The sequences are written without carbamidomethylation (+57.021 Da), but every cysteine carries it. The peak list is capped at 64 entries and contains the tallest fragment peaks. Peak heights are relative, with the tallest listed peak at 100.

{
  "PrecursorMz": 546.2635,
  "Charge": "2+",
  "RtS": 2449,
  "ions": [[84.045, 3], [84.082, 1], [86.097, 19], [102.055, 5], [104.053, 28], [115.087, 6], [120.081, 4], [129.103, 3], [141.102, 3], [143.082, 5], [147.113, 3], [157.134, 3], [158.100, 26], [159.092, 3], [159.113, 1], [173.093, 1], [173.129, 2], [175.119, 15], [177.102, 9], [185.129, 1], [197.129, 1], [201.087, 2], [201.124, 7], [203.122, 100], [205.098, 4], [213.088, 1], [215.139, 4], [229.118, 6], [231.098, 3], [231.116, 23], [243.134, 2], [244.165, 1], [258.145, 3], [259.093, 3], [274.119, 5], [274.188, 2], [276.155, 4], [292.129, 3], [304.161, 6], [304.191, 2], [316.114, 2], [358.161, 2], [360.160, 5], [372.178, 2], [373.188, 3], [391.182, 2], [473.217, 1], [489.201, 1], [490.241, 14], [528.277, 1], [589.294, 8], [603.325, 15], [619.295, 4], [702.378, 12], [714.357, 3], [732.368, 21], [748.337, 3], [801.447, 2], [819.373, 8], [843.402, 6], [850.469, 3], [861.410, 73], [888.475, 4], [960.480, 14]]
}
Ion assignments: [(175.12, "y1 +R"), (304.16, "y2 +E"), (490.24, "y3 +W"), (603.33, "y4 +L"), (732.37, "y5 +E"), (861.41, "y6 +E"), (960.48, "y7 +V"), (231.12, "b2 +MV"), (360.16, "b3 +E"), (489.20, "b4 +E"), (473.22, "y3-NH3"), (714.36, "y5-H2O"), (843.40, "y6-H2O"), (203.12, "a2"), (201.12, "int(VE-CO)"), (215.14, "int(EL-CO)"), (229.12, "int(VE)"), (231.10, "int(EE-CO)"), (243.13, "int(EL)"), (259.09, "int(EE)"), (358.16, "int(VEE)"), (372.18, "int(EEL)"), (84.05, "imm. E-H2O"), (86.10, "imm. L/I"), (102.06, "imm. E"), (104.05, "imm. M"), (159.09, "imm. W")]
Leading candidate: MVEELWER 99%
Formula: C48H74N12O15S | Monoisotopic mass: 1090.5117 Da | Precursor mass error: +0.7 ppm | Explained intensity: 72% | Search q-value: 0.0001 | Neutral mass: 1090.512 Da
Likely interfering peptide: GFSVIADEVR, 2+, precursor 546.79. Ions: b2 205.10, y2 274.19, b3 292.13, y5 589.29, y6 702.38, y7 801.45, y8 888.48

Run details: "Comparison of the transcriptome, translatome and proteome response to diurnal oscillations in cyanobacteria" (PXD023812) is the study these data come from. The sample material stems from Synechocystis sp. PCC 6803 substr. GT-I. Sample details: strain: PCC 6803 substrain GT-I; material: cells; medium: BG-11; setting: turbidostat photobioreactor, artificial day-night light regime, 7% CO2. The digesting enzyme was trypsin. Spectra from Q Exactive HF, fragmentation method HCD.